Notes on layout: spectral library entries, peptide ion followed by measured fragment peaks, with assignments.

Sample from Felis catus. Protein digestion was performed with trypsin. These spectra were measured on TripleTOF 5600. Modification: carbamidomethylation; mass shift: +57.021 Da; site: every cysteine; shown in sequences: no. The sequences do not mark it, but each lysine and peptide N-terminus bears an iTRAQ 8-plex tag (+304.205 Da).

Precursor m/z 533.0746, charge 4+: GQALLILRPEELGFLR
139.09	8	?
143.10	12	?
145.10	10	?
158.09	8	y1-NH3
159.09	21	?
175.12	26	y1
199.18	22	?
201.18	16	?
203.18	10	?
205.19	9	?
219.19	13	?
227.18	12	int. LL
253.17	17	?
305.21	13	?
305.21	18	?
362.23	45	b1
374.23	10	?
379.25	15	?
418.30	22	?
451.31	26	?
462.30	22	a2
475.31	19	?
490.29	100	b2
492.30	9	y4
561.30	11	?
561.33	65	b3
564.41	12	?
605.39	11	?
622.38	14	?
646.42	13	?
674.42	14	b4
734.41	12	y6
750.44	16	?
750.47	11	?
960.50	14	?
960.53	36	y8
1229.72	13	y10
1342.80	21	y11
1343.77	10	?
1455.87	31	y12
Chance of being right: 0.99